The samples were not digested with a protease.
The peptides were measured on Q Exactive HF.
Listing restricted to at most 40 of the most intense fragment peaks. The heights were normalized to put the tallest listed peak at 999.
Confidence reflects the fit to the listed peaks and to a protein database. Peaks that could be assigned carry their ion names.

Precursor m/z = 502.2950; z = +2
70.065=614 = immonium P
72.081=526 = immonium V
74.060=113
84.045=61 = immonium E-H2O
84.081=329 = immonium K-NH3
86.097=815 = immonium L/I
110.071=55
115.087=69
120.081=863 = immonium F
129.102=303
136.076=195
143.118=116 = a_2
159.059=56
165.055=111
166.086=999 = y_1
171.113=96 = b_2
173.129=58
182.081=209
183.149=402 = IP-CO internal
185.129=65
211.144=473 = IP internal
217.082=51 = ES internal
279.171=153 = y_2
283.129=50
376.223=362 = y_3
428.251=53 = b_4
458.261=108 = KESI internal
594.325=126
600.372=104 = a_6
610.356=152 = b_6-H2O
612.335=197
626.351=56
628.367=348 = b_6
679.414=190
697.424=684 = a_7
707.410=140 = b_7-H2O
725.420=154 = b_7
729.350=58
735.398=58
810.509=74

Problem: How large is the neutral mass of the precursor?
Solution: Using (m/z − 1.00728) × 2, the mass is 1002.575 Da.

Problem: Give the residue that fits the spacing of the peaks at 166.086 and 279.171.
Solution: For a gap of 113.085, the match is leucine or isoleucine (L/I), with residue mass 113.084.

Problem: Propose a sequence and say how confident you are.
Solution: VAKESIPLF
Est. probability: 95%

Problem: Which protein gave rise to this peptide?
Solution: Cytosolic arginine sensor for mTORC1 subunit 2 (CASTOR2, A6NHX0, Homo sapiens), residues 15 to 23.

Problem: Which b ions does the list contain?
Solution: b2, b4, b6 and b7.

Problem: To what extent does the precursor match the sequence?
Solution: With a calculated m/z of 502.2948, the error comes to +0.5 ppm.